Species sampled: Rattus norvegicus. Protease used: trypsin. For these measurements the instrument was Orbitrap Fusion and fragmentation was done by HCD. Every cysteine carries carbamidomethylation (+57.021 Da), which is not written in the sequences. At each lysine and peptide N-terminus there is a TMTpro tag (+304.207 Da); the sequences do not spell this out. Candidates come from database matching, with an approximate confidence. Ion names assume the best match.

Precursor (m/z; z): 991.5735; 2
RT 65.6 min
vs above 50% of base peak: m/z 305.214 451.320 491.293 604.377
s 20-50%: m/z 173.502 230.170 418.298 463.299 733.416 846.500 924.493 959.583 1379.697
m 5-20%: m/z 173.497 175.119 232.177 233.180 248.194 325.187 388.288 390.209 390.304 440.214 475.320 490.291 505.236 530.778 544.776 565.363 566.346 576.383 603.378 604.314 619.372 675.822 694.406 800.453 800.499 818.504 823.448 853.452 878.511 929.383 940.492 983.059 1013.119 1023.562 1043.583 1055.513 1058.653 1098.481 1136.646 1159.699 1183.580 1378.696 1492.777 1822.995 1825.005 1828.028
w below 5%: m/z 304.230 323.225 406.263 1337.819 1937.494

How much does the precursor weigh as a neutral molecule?
1981.132 Da, from (m/z − 1.00728) × 2.

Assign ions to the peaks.
- 451.320: y1 +K
- 565.363: y2 +N
- 694.406: y3 +E
- 823.448: y4 +E
- 924.493: y5 +T
- 1023.562: y6 +V
- 1136.646: y7 +L
- 418.298: b1 +L
- 475.320: b2 +G
- 619.372: b4 +GS
- 733.416: b5 +N
- 846.500: b6 +I
- 959.583: b7 +L
- 1058.653: b8 +V
- 1159.699: b9 +T
- 390.304: a1
- 818.504: a6
- 983.059: precursor-NH3²⁺
- 305.214: tag ion

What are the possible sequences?
LGGSNILVTEENK
Reliability: 0.99
Lower-ranked matches: none
Probable second peptide in the scan: WLPVQDSGTEDK [z=2] - y2 566.346, b2 604.377, b4 800.499, y5 853.452, y6 940.492, b6 1043.583, y7 1055.513, y8 1183.580, y10 1379.697, y11 1492.777